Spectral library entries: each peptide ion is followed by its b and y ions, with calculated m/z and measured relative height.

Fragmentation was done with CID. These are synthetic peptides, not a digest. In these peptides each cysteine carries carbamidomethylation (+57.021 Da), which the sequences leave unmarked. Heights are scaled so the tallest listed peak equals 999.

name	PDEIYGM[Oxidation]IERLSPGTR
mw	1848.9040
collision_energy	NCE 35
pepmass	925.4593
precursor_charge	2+
787.880[999] "b14^2"
819.419[899] "y14^2"
786.458[160] "y7"
754.898[110] "y13^2"
430.241[100] "y4"
1420.678[70] "b12"
630.357[60] "y6"
876.933[50] "y15^2"
517.273[40] "y5"
1064.460[40] "b9"
342.130[30] "b3"
455.214[30] "b4"
618.277[30] "b5"
675.298[30] "b6"
822.334[30] "b7"
1028.585[30] "y9"
1220.562[30] "b10"
1333.646[30] "b11"
1675.800[30] "b15"
588.314[20] "y10^2"
610.784[20] "b10^2"
616.824[20] "y11^2"
935.418[20] "b8"
1574.752[20] "b14"
698.356[10] "y12^2"
838.403[10] "b15^2"

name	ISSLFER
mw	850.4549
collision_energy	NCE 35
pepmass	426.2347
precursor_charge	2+
651.346[999] "y5"
451.230[448] "y3"
201.123[410] "b2"
738.378[307] "y6"
564.314[128] "y4"
401.239[102] "b4"
304.162[77] "y2"
175.119[64] "y1"
369.693[51] "y6^2"
288.155[38] "b3"
548.308[38] "b5"
326.177[26] "y5^2"
677.350[26] "b6"

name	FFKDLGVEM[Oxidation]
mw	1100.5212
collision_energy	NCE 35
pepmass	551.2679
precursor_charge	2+
807.440[999] "b7"
936.483[330] "b8"
295.144[300] "b2"
651.350[250] "b5"
451.186[210] "y4"
679.297[100] "y6"
166.053[60] "y1"
538.266[50] "b4"
708.372[50] "b6"
468.745[40] "b8^2"
477.734[40] "y8^2"
564.270[40] "y5"
394.164[30] "y3"
423.239[30] "b3"
954.460[30] "y8"
404.199[10] "y7^2"

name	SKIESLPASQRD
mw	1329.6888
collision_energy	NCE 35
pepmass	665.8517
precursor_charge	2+
673.326[999] "y6"
873.442[430] "y8"
1002.485[430] "y9"
599.333[420] "b11^2"
1115.569[400] "y10"
658.377[330] "b6"
558.288[190] "y10^2"
786.410[180] "y7"
622.336[160] "y11^2"
329.218[110] "b3"
458.261[100] "b4"
216.134[90] "b2"
545.293[90] "b5"
505.237[80] "y4"
576.274[80] "y5"
418.204[40] "y3"
913.499[40] "b9"
290.146[30] "y2"
826.467[30] "b8"
329.692[20] "b6^2"
501.746[20] "y9^2"
755.430[20] "b7"
1041.557[20] "b10"
437.225[10] "y8^2"

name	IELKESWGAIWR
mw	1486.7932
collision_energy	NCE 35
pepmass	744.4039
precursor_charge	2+
1004.495[999] "y8"
623.341[959] "y10^2"
875.452[709] "y7"
602.341[420] "y5"
788.420[280] "y6"
566.799[260] "y9^2"
613.356[210] "b5"
1132.590[160] "y9"
243.134[150] "b2"
361.198[140] "y2"
474.282[110] "y3"
700.388[110] "b6"
545.319[100] "y4"
886.467[90] "b7"
1245.674[90] "y10"
356.218[80] "b3"
687.862[70] "y11^2"
1127.609[60] "b10"
484.313[50] "b4"
1014.525[40] "b9"
943.488[30] "b8"
1313.689[30] "b11"

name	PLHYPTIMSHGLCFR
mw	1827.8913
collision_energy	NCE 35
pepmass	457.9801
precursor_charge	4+
440.218[999] "y11^3"
504.231[400] "y8^2"
560.773[380] "y9^2"
659.823[290] "y11^2"
595.302[240] "y4"
438.711[220] "y7^2"
348.203[200] "b3"
449.901[170] "b12^3"
652.324[170] "y5"
511.266[160] "b4"
540.259[160] "y13^3"
482.218[130] "y3"
494.572[120] "y12^3"
355.187[110] "b6^2"
611.297[100] "y10^2"
393.199[90] "b10^3"
412.206[90] "b11^3"
577.953[90] "y14^3"
395.195[70] "y6^2"
374.185[60] "y9^3"
256.137[50] "b4^2"
175.119[40] "y1"
304.663[40] "b5^2"
322.187[40] "y2"
326.665[40] "y5^2"
608.319[40] "b5"
709.367[40] "b6"
292.810[30] "y7^3"
411.729[30] "b7^2"
552.267[30] "b14^3"
211.144[20] "b2"
336.490[20] "y8^3"
503.244[20] "b13^3"
520.765[20] "b9^2"
589.295[20] "b10^2"
617.805[20] "b11^2"
741.355[20] "y12^2"
241.613[10] "y3^2"
298.155[10] "y4^2"
407.867[10] "y10^3"
822.451[10] "b7"
876.414[10] "y7"

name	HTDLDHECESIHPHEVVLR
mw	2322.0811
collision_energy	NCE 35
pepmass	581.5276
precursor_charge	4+
425.251[999] "y7^2"
738.375[652] "y12^2"
729.348[571] "y18^3"
569.217[265] "b9^2"
695.665[265] "y17^3"
615.382[245] "y5"
802.896[245] "y13^2"
570.243[214] "b14^3"
657.323[214] "y16^3"
849.494[173] "y7"
658.359[153] "y11^2"
376.724[143] "y6^2"
486.340[143] "y4"
535.600[92] "y13^3"
719.311[92] "b6"
593.838[82] "y10^2"
752.441[82] "y6"
360.159[71] "b6^2"
424.680[71] "b7^2"
646.280[71] "b16^3"
613.257[61] "b15^3"
669.275[51] "b11^2"
679.302[51] "b17^3"
354.141[41] "b3"
387.271[41] "y3"
493.780[41] "y8^2"
504.696[41] "b8^2"
612.733[41] "b10^2"
986.553[41] "y8"
1337.543[41] "b11"
175.119[31] "y1"
239.114[31] "b2"
492.205[31] "b12^3"
524.556[31] "b13^3"
550.322[31] "y9^2"
619.628[31] "y15^3"
716.997[31] "b18^3"
786.331[31] "b13^2"
240.442[20] "b6^3"
336.799[20] "b8^3"
928.939[20] "y15^2"
283.836[10] "y7^3"
329.523[10] "y8^3"
467.225[10] "b4"
848.353[10] "b7"

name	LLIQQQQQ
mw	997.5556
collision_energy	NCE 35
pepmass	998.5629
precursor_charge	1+
852.494[999] "b7"
724.435[639] "b6"
772.395[340] "y6"
596.377[300] "b5"
659.311[260] "y5"
531.252[170] "y4"
468.318[90] "b4"
403.194[70] "y3"
340.259[20] "b3"
885.479[20] "y7"